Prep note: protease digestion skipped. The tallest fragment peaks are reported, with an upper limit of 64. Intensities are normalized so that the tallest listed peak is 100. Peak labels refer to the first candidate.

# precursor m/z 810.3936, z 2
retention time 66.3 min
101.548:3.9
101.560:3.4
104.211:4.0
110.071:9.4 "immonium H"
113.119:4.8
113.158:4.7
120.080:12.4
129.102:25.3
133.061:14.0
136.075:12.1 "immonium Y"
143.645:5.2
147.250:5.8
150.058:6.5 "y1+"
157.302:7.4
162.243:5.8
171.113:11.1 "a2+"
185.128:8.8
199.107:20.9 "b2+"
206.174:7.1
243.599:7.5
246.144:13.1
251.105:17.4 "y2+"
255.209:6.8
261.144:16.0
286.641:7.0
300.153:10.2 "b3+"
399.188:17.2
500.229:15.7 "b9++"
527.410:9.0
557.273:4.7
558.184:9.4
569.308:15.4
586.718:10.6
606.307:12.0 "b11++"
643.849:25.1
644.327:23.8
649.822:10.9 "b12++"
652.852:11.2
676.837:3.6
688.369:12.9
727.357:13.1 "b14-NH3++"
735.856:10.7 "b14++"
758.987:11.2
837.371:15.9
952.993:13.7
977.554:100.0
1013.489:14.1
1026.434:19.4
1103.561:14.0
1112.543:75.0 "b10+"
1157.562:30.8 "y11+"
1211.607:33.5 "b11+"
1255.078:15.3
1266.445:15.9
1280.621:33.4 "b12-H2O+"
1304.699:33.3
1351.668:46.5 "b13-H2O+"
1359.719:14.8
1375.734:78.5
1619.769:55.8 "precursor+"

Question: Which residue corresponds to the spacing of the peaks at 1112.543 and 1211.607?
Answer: The gap amounts to 99.064; the matching residue is valine (V) at residue mass 99.068.

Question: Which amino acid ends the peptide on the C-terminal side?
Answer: Methionine (M).

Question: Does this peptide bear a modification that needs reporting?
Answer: No reportable modification.

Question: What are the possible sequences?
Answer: TPTYGDLNHLVSATM
Estimated probability: 0.99

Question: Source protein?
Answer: Tubulin beta-4A chain (TUBB4A, Q3ZBU7), residues 219 to 233 (shared; other genes: 7).

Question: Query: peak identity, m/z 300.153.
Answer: Assignment for m/z 300.153: b3+, i.e. the first 3 residues (TPT), charge 1+.